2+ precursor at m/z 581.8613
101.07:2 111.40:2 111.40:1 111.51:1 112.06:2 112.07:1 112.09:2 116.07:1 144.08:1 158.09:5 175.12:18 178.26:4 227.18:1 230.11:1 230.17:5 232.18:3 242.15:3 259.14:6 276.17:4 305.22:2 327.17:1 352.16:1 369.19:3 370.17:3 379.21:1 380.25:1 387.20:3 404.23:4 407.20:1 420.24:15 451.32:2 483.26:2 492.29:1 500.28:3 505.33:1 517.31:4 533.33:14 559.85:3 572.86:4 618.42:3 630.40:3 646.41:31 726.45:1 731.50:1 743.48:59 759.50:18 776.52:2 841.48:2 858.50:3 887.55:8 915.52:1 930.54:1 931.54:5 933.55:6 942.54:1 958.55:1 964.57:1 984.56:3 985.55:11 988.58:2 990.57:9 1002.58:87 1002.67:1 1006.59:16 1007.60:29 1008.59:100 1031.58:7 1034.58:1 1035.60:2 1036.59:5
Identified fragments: 101.07 Q immonium | 112.09 R-NH3 immonium | 158.09 y1-NH3 | 175.12 y1 | 259.14 y2-NH3 | 276.17 y2 | 305.22 cleaved tag | 387.20 y3-NH3 | 404.23 y3 | 420.24 b1 | 500.28 y4-NH3 | 505.33 a2 | 517.31 y4 | 533.33 b2 | 572.86 precursor-H2O²⁺ | 618.42 a3 | 630.40 y5 | 646.41 b3 | 726.45 y6-NH3 | 731.50 a4 | 743.48 y6 | 759.50 b4 | 887.55 b5
Assignment: [TMTpro]-DLLLQTR
Chance of being right: 99%
Error: +3.3 ppm | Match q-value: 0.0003 | Protein match: Ryanodine receptor 2 (Ryr2, E9Q401) | Location: 641-647 | Species: Mus musculus | Residues whose order the peaks leave open: none

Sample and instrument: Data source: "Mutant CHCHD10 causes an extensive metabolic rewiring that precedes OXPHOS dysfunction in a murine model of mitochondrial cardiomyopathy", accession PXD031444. The sample derives from Mus musculus. Sample conditions: material: heart. The peptides result from digestion with trypsin. The spectra come from Orbitrap Fusion Lumos, and fragmentation was by HCD.